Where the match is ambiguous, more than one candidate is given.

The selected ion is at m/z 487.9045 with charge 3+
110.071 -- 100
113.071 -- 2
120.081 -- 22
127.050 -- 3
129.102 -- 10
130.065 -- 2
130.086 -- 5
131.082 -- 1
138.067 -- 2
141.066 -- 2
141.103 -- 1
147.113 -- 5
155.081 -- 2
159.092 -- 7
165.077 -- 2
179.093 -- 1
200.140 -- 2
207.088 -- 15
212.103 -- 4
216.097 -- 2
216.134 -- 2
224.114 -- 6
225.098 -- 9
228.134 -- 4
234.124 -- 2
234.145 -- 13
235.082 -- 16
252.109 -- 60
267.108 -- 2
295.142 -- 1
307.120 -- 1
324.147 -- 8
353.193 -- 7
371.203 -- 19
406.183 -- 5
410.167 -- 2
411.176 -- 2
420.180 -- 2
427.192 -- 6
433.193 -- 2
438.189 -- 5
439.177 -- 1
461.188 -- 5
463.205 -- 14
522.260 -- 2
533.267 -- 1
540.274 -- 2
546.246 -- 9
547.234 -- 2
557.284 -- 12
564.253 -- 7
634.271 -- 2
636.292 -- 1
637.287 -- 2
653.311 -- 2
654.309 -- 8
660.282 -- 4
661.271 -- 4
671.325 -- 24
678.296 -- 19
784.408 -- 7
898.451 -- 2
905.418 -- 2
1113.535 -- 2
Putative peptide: HNPGGTNINWHSK - 0.99
PTMs: none | Calculated monoisotopic mass: 1460.6909 Da | Error: +0.5 ppm | Intensity explained: 83% | Backbone bonds with an ion: 11 of 12 | Precursor neutral mass: 1460.692 Da | Residues whose order the peaks leave open: H1-N2
What each peak is:
- immonium H, 110.071
- y1-H2O, 129.102
- y1-NH3, 130.086
- y1, 147.113
- int(PG), 155.081
- immonium W, 159.092
- int(NI-CO), 200.140
- int(HS-H2O), 207.088
- int(NP), 212.103
- int(TN), 216.097
- y2-H2O, 216.134
- a2, 224.114
- int(HS), 225.098
- int(NI), 228.134
- y2, 234.145
- b2-NH3, 235.082
- b2, 252.109
- int(WH), 324.147
- y3-H2O, 353.193
- y3, 371.203
- b4, 406.183
- int(WHS), 411.176
- int(PGGTN), 427.192
- int(NWH), 438.189
- b5, 463.205
- int(PGGTNI), 540.274
- y4, 557.284
- b6, 564.253
- y5-H2O, 653.311
- b7-H2O, 660.282
- b7-NH3, 661.271
- y5, 671.325
- b7, 678.296
- y6, 784.408
- y7, 898.451
- b9, 905.418
- y10, 1113.535

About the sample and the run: Sample conditions: organism: Helicobacter pylori. Protease: trypsin.